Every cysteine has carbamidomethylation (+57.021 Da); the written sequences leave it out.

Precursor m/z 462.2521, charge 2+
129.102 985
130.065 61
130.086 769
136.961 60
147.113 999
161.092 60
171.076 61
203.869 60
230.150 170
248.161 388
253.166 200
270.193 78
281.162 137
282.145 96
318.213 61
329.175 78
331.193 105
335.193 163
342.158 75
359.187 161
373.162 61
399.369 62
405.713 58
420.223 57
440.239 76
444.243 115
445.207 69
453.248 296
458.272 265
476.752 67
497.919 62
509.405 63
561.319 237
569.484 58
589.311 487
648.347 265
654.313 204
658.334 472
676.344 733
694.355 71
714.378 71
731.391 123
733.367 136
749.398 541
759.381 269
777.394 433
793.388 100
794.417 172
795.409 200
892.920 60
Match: LRSTMSTK
Estimated probability: 0.98
Molecular formula: C37H70N12O13S | Intensity explained: 76% | Bond coverage: 6 of 7 | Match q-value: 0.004 | Measured neutral mass: 922.490 Da
Peak assignments: y(1) (147.113) | y(1)-H2O (129.102) | y(1)-NH3 (130.086) | b(6) (676.344) | a(7) (749.398) | b(5) (589.311) | b(6)-H2O (658.334) | b(7) (777.394) | y(2) (248.161) | parent-H2O^2+ (453.248) | b(7)-H2O (759.381) | a(6) (648.347) | b(4) (458.272) | a(5) (561.319) | y(6) (654.313) | b(2)-NH3 (253.166) | y(2)-H2O (230.150) | y(3) (335.193) | y(7)-NH3 (793.388) | b(2) (270.193) | y(7)^2+ (405.713)

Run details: Digested with trypsin. The mass spectrometer used was Orbitrap Exploris 480, with HCD as the fragmentation method.